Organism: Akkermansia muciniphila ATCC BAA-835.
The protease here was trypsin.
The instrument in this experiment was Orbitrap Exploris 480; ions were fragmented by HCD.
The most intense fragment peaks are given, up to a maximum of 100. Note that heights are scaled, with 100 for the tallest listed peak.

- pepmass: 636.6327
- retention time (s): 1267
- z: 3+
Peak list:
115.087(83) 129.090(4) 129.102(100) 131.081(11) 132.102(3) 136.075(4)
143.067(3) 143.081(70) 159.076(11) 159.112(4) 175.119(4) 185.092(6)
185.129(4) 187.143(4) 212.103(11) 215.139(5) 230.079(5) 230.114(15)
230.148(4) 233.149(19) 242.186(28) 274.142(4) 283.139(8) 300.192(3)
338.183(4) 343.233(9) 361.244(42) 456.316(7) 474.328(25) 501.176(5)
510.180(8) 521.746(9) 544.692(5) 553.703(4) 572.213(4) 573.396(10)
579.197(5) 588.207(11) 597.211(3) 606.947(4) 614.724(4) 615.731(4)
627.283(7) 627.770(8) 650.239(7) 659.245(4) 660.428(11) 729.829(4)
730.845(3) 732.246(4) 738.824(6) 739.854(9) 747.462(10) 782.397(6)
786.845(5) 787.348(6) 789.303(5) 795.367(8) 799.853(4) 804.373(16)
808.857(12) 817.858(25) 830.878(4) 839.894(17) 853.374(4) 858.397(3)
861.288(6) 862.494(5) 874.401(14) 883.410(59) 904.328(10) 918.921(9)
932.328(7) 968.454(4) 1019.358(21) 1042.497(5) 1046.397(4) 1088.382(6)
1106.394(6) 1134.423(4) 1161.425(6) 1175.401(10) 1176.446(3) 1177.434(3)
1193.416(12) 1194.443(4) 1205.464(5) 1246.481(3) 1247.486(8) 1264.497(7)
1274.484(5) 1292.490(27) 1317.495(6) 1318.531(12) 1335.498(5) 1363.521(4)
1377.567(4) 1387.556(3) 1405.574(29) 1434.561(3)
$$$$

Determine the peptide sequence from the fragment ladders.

Precursor m/z 636.6327, charge 3+, neutral mass 1906.876 Da.

y series from the C-terminal end, starting value H2O + H+ (19.018):
y1 132.102: +113.084 = L/I
y2 233.149: +101.047 = T
y3 361.244: +128.095 = K
y4 474.328: +113.084 = L/I
y5 573.396: +99.068 = V
y6 660.428: +87.032 = S
y7 747.462: +87.034 = S
y8 862.494: +115.032 = D
Last y ion to MH+: 1045.39 = unidentified residues

Start at 1.007 (a proton) and follow the b series from the N-terminus:
b2 143.081: +142.074 = perhaps A + A
b3 230.114: +87.033 = S
b ion 1046.397: +816.283 = unidentified residues
b ion 1161.425: +115.028 = D
b ion 1335.498: +174.073 = perhaps S + S
b ion 1434.561: +99.063 = V

Combined: (142.074 Da)S(816.283 Da)DSSVLKTL. These steps give only the mass of each gap. Each L may be isoleucine.

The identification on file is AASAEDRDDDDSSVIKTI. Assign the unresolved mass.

142.074 Da is AA, whose residues add up to 142.074.
816.283 Da is AEDRDDD, whose residues add up to 816.289.
Calculated mass 1906.876 Da; observed 1906.876 Da.

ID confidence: 99%
Fragment ions: 115.087 [a2]; 131.081 [internal AS-CO]; 132.102 [y1]; 143.081 [b2]; 159.076 [internal AS]; 212.103 [b3-H2O]; 215.139 [y2-H2O]; 230.114 [b3]; 230.148 [internal KT]; 233.149 [y2]; 242.186 [internal IK]; 283.139 [b4-H2O]; 300.192 [internal SVI]; 343.233 [y3-H2O]; 361.244 [y3]; 456.316 [y4-H2O]; 474.328 [y4]; 572.213 [b11-H2O++]; 573.396 [y5]; 615.731 [b12-H2O++]; 659.245 [b13-H2O++]; 660.428 [y6]; 730.845 [y13-H2O++]; 739.854 [y13++]; 747.462 [y7]; 795.367 [y14-H2O++]; 804.373 [y14++]; 830.878 [y15-H2O++]; 839.894 [y15++]; 862.494 [y8]; 874.401 [y16-H2O++]; 883.410 [y16++]; 918.921 [y17++]; 1046.397 [b10]; 1161.425 [b11]; 1317.495 [b13-H2O]; 1335.498 [b13]; 1434.561 [b14]